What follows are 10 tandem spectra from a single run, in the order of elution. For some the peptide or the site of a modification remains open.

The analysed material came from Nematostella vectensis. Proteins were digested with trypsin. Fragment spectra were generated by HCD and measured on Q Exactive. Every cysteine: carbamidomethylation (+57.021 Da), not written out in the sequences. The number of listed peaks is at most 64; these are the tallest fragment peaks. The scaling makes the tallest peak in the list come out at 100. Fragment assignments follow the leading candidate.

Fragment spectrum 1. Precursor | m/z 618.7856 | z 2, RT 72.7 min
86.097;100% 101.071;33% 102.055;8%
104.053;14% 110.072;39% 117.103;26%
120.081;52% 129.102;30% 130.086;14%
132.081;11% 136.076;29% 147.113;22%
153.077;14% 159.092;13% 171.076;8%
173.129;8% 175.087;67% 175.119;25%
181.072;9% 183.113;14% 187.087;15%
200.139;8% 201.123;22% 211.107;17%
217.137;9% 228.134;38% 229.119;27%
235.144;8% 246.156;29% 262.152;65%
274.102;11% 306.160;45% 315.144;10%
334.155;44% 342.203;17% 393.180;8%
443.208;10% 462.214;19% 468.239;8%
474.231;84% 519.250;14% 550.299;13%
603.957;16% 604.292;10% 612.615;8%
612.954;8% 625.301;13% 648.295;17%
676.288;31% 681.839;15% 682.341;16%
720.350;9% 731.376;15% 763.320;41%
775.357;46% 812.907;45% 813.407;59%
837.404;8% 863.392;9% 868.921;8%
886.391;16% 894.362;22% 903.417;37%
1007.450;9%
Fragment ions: 474.23 is y4; 262.15 is y2; 120.08 is imm F; 775.36 is y7; 306.16 is a2; 334.16 is b2; 903.42 is y8; 101.07 is imm Q; 676.29 is y6; 175.12 is y1; 462.21 is b3; 886.39 is y8-NH3; 159.09 is imm W; 443.21 is y8-H2O^2
Sequence: FWQVSDPDSR (0.99)
Modified residues: none | Calculated mass: 1235.5571 Da | Cleavages seen: 6 of 9 | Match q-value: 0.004 | From protein: Tripeptidyl-peptidase 1 (NEMVEDRAFT_v1g242624, A7S3J9) | Position in protein: 76-85

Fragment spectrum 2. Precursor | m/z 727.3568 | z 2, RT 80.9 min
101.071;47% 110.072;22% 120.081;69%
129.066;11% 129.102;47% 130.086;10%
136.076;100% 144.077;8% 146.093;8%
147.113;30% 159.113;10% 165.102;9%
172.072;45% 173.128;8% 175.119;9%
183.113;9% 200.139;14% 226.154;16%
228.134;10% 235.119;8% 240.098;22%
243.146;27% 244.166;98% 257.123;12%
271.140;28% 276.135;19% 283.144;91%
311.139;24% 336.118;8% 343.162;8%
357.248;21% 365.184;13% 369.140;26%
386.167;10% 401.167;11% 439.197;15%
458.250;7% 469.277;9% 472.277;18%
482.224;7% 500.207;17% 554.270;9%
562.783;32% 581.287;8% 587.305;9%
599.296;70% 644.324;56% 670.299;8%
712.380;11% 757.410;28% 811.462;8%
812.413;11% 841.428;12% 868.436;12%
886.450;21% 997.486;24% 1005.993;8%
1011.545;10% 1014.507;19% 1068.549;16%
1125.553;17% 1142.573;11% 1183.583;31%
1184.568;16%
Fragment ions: 599.30 is y5; 129.10 is y1-H2O; 172.07 is b2; 1183.58 is y11; 147.11 is y1; 271.14 is b3; 243.15 is a3; 110.07 is imm H; 500.21 is b6; 1068.55 is y10; 365.18 is y3; 841.43 is y7; 712.38 is y6; 228.13 is int GGL; 386.17 is b4; 130.09 is y1-NH3; 144.08 is a2; 581.29 is y5-H2O; 343.16 is int AVDG
Sequence: (carb)-GAVDGGLEIPHSMK (0.80)
Likely co-fragmented peptide: YFQQEIGDDLPK (2+, m/z 726.85): 244.17 is y2; 311.14 is b2; 357.25 is y3; 439.20 is b3; 472.28 is y4; 587.31 is y5; 644.32 is y6; 757.41 is y7; 886.45 is y8; 1014.51 is y9; 1142.57 is y10

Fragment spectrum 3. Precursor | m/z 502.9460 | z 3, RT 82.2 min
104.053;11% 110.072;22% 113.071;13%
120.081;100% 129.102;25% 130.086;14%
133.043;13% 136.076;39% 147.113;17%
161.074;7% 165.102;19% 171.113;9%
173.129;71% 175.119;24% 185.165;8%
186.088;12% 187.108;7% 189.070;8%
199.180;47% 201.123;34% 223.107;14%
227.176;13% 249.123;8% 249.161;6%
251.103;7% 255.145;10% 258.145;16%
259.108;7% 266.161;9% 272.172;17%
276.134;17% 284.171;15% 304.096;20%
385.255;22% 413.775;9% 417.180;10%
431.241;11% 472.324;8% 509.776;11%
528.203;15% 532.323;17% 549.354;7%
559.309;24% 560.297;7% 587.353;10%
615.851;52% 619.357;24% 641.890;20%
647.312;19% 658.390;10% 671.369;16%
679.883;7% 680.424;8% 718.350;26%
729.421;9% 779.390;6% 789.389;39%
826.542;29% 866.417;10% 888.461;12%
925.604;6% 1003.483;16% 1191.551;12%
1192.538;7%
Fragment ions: 120.08 is imm F; 615.85 is y10^2; 175.12 is y1; 559.31 is y9^2; 385.26 is y3; 276.13 is b2; 671.37 is y11-NH3^2; 509.78 is y8^2; 259.11 is b2-NH3; 679.88 is y11^2
Sequence: FQIVNFSERPLR at M+1 (0.98)
Modified residues: none | Calculated mass: 1504.8150 Da | Cleavages seen: 6 of 11 | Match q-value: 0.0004 | From protein: Centrosomal protein of 192 kDa (NEMVEDRAFT_v1g246496, A7SP28) | Position in protein: 2466-2477

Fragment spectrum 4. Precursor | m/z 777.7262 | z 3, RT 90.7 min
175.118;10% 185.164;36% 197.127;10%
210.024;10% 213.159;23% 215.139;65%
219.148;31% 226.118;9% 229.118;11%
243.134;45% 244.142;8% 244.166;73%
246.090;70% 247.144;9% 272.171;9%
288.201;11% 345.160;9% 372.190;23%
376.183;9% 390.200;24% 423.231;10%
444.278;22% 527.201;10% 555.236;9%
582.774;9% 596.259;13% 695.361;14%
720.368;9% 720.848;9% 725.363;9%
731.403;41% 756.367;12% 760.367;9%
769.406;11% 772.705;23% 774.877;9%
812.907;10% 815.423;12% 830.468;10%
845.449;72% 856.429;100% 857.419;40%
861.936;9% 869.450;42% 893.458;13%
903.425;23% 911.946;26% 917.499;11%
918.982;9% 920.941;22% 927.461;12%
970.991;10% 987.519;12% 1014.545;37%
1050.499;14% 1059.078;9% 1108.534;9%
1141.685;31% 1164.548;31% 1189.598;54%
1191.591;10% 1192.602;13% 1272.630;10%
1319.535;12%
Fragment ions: 856.43 is y16^2; 244.17 is y2; 215.14 is a2; 243.13 is b2; 911.95 is y17-H2O^2; 390.20 is b3; 372.19 is b3-H2O; 444.28 is y4; 920.94 is y17^2; 1272.63 is y12; 555.24 is int PENVD; 376.18 is int FVE
Sequence: ELFVEPENVDAAKQEADSLPK at M+2 (0.85)
Modified residues: none | Calculated mass: 2328.1485 Da | Cleavages seen: 7 of 20 | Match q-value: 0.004 | From protein: Uncharacterized protein (NEMVEDRAFT_v1g231946, A7RKZ0) | Position in protein: 228-248

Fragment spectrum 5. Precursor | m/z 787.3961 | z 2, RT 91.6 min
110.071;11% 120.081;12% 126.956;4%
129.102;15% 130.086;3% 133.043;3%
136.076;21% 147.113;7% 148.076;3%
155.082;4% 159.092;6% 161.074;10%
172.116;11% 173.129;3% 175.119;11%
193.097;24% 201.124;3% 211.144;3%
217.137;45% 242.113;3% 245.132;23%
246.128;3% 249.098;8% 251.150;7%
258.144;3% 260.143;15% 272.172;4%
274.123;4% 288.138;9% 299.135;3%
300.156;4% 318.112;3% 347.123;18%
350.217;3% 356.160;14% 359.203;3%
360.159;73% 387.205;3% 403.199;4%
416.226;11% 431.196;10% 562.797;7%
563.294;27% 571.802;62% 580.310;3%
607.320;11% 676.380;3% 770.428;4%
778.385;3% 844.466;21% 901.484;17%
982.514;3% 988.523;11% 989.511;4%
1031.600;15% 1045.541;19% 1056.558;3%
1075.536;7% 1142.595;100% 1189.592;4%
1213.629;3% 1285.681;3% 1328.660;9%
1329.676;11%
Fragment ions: 1142.60 is y12; 360.16 is b3; 571.80 is y12^2; 217.14 is a2; 563.29 is y5; 245.13 is b2; 844.47 is y8; 1045.54 is y11; 901.48 is y9; 120.08 is imm F; 988.52 is y10; 175.12 is y1; 416.23 is y4; 607.32 is y13^2; 431.20 is b4; 1328.66 is y14; 562.80 is y12-H2O^2; 403.20 is a4; 300.16 is int LDA; 272.17 is y2; 155.08 is int PG; 299.14 is int PGSG; 242.11 is int PGS; 1213.63 is y13; 676.38 is y6; 778.39 is prec-NH3^2; 359.20 is y3
Sequence: MLDAPGSGPALFGSPR at M+1 (0.99)
Modified residues: none | Calculated mass: 1571.7766 Da | Cleavages seen: 13 of 15 | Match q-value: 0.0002 | From protein: Nuclear pore complex protein Nup98-Nup96 (NEMVEDRAFT_v1g103213, A7S3D3) | Position in protein: 315-330

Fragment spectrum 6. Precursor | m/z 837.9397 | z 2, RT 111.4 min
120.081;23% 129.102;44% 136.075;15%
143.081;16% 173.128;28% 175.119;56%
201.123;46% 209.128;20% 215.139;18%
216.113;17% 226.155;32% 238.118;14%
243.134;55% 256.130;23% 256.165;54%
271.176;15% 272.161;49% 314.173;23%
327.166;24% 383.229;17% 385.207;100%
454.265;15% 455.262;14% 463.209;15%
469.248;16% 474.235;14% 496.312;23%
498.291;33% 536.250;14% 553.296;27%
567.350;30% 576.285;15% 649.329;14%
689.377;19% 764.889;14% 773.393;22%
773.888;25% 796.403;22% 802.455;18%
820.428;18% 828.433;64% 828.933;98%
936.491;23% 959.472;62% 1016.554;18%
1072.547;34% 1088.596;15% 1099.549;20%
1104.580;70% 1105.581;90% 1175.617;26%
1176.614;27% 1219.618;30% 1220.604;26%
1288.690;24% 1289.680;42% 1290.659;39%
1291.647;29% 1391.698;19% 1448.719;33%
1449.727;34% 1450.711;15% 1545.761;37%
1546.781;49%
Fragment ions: 828.93 is prec-NH3^2; 828.43 is prec-H2O^2; 959.47 is y7; 175.12 is y1; 1290.66 is y10; 1545.76 is y13; 1449.73 is y12 isotope; 1072.55 is y8; 1448.72 is y12; 226.16 is b2; 1219.62 is y9; 773.89 is y13^2 isotope; 327.17 is int PGTA; 120.08 is imm F; 256.13 is int PGT; 773.39 is y13^2; 796.40 is y6; 209.13 is b2-NH3; 1391.70 is y11; 136.08 is imm Y; 455.26 is b5; 649.33 is y5; 474.24 is int PGTAF; 764.89 is y13-NH3^2; 536.25 is y4; 238.12 is int PGT-H2O
Sequence: KPGTAFIYFLTMER at M+1 (0.99)
Modified residues: none | Calculated mass: 1672.8647 Da | Cleavages seen: 11 of 13 | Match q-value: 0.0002 | From protein: HMG box domain-containing protein (NEMVEDRAFT_v1g88472, A7RP25) | Position in protein: 115-128

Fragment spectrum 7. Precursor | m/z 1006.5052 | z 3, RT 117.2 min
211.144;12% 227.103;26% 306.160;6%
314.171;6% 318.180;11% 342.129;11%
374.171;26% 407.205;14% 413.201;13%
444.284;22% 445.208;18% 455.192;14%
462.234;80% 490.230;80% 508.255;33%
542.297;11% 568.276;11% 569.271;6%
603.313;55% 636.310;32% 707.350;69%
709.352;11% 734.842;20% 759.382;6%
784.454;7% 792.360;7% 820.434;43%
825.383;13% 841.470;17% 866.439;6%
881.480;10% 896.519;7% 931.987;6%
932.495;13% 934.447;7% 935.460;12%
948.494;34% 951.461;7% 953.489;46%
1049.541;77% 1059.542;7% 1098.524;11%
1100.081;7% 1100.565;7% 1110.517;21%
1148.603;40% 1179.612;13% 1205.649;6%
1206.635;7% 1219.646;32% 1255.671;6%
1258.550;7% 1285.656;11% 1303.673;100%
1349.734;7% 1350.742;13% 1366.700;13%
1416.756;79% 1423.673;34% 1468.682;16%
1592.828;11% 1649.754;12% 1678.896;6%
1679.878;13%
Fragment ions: 1049.54 is y9; 707.35 is y6; 820.43 is y7; 1148.60 is y10; 948.49 is y8; 1423.67 is b13; 508.26 is y4; 636.31 is y5; 1219.65 is y11; 374.17 is int PEF; 445.21 is int PEFA; 407.21 is y3; 825.38 is b15^2; 1179.61 is b11; 1366.70 is y12; 1649.75 is b15; 1098.52 is b20^2; 342.13 is int EDP; 318.18 is int FAV; 1592.83 is y14; 934.45 is b17^2; 314.17 is b3; 306.16 is y2
Sequence: VVDPYKASYGVEDPEFAVTQLAQTTMR at M+2 (0.99)
Modified residues: none | Calculated mass: 3014.4695 Da | Cleavages seen: 14 of 26 | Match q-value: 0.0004 | From protein: Band 7 domain-containing protein (NEMVEDRAFT_v1g91851, A7RSJ6) | Position in protein: 12-38

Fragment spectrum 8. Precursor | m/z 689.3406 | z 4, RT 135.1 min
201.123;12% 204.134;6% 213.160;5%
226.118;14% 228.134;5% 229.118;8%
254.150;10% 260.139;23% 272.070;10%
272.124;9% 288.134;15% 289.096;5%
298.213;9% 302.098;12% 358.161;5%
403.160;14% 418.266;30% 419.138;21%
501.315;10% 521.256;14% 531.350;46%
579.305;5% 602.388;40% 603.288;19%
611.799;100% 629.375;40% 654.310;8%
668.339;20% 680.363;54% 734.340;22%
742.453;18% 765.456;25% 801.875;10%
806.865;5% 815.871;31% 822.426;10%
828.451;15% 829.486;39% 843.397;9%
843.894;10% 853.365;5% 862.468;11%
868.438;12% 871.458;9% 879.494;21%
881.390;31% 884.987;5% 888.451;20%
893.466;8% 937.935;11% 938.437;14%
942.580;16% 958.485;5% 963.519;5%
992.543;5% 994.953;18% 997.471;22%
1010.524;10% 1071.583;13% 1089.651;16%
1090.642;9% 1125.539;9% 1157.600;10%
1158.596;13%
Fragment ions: 531.35 is y5; 602.39 is y6; 815.87 is b13^2; 881.39 is b14^2; 418.27 is y4; 765.46 is y7; 734.34 is b12^2; 879.49 is y8; 994.95 is b16^2; 938.44 is b15^2 isotope; 201.12 is y4-NH3^2; 302.10 is b3; 862.47 is y8-NH3; 937.94 is b15^2; 806.87 is b13-H2O^2; 358.16 is int EDL
Sequence: GEDLTKDFFREEYMLNYAIGTLK at M+1 (0.90)
Modified residues: none | Calculated mass: 2752.3418 Da | Cleavages seen: 9 of 22 | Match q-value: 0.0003 | From protein: 3-hydroxyisobutyryl-CoA hydrolase, mitochondrial (NEMVEDRAFT_v1g158887, A7RHZ5) | Position in protein: 110-132

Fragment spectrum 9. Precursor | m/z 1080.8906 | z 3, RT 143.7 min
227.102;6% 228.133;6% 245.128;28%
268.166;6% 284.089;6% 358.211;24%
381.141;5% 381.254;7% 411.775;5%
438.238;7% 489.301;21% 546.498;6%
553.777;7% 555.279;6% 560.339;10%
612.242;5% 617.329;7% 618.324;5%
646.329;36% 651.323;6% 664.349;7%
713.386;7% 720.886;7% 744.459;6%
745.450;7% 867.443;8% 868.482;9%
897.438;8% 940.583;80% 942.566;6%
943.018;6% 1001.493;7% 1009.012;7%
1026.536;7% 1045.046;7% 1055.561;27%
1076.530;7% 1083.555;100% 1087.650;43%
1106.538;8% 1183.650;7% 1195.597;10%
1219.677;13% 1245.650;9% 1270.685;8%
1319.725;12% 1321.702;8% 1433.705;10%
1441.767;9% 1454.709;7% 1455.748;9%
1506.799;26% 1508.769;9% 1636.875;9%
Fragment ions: 1083.56 is b10; 940.58 is y9; 1087.65 is y10; 646.33 is b5; 245.13 is int PF; 1055.56 is a10; 358.21 is int PFL; 489.30 is y4; 1319.73 is y12; 560.34 is y5; 720.89 is b13^2; 1001.49 is b18-H2O^2; 744.46 is y7; 268.17 is int PVA
Sequence: NFLRDPPSGVPFLYEGETMFPVALATLQK at M+3 (0.90)
Modified residues: none | Calculated mass: 3236.6580 Da | Cleavages seen: 9 of 28 | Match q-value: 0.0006 | From protein: BSD domain-containing protein (NEMVEDRAFT_v1g244186, A7SBU3) | Position in protein: 145-173

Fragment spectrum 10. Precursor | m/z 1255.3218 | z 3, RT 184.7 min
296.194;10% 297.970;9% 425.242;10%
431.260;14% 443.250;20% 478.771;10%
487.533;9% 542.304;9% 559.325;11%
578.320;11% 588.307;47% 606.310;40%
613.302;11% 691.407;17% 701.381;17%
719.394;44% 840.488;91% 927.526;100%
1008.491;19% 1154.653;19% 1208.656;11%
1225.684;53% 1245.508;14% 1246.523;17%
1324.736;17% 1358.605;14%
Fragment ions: 927.53 is y9; 840.49 is y8; 1225.68 is y12; 588.31 is b5-H2O; 719.39 is b6; 606.31 is b5; 443.25 is b4; 1154.65 is y11; 701.38 is b6-H2O; 1324.74 is y13; 431.26 is y4; 559.33 is y5; 1208.66 is y12-NH3; 613.30 is int PVGEMV; 578.32 is a5; 296.19 is b3-H2O; 425.24 is b4-H2O; 542.30 is y5-NH3
Sequence: SLLEYLPVGEMVEEMQDLLTFVANLSPAIQNVAK at M+2 (0.90)
Modified residues: none | Calculated mass: 3760.9307 Da | Cleavages seen: 10 of 33 | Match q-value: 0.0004 | From protein: Vinculin (NEMVEDRAFT_v1g245872, A7SKI3) | Position in protein: 139-172